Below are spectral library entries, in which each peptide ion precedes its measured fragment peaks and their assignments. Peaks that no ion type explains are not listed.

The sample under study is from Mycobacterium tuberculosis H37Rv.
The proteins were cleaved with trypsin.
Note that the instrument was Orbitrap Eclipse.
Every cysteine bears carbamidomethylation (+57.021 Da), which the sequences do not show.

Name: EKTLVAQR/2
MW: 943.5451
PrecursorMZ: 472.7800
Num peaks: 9
112.086 183 imm R-17
158.092 271 y1-17
175.119 999 y1
240.134 340 b2-18
258.146 200 b2
303.176 243 y2
374.215 301 y3
586.366 277 y5
687.415 582 y6
Confidence: 0.99